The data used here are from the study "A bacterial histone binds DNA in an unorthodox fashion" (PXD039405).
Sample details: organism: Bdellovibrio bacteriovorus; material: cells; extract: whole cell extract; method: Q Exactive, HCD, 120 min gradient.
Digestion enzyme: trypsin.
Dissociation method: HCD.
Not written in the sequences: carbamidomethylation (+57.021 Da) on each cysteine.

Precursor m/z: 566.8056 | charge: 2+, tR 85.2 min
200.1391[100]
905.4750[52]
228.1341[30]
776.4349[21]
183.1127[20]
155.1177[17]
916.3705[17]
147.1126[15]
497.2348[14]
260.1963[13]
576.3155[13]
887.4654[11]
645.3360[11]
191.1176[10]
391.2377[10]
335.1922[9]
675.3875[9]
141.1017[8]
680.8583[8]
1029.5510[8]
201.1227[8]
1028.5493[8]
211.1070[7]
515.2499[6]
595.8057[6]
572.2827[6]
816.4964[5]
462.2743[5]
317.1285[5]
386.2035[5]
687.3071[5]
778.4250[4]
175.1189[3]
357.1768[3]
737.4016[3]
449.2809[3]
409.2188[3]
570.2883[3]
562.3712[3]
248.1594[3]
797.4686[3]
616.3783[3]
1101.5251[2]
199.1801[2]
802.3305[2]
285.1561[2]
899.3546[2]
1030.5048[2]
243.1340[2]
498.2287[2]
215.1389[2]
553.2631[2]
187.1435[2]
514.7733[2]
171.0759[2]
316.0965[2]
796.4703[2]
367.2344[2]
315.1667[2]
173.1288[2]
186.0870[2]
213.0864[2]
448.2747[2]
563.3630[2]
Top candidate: NIETVNAMLK
Estimated probability: 0.99
Mods: none
Chemical formula: C48H85N13O16S
Error: +0.8 ppm
Share of listed intensity explained: 63%
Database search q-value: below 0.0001
Neutral mass: 1131.597 Da
Order not shown by the fragments: N1-I2
Assigned peaks:
| m/z | ion |
|---|---|
| 147.1126 | y1 |
| 173.1288 | int TV-CO |
| 183.1127 | int TV-H2O |
| 186.0870 | int NA |
| 200.1391 | a2 |
| 201.1227 | int TV |
| 211.1070 | b2-NH3 |
| 215.1389 | int IE-CO |
| 228.1341 | b2 |
| 243.1340 | int IE |
| 260.1963 | y2 |
| 285.1561 | int VNA |
| 315.1667 | int TVN |
| 317.1285 | int NAM |
| 357.1768 | b3 |
| 386.2035 | int TVNA |
| 391.2377 | y3 |
| 462.2743 | y4 |
| 576.3155 | y5 |
| 675.3875 | y6 |
| 776.4349 | y7 |
| 887.4654 | y8-H2O |
| 905.4750 | y8 |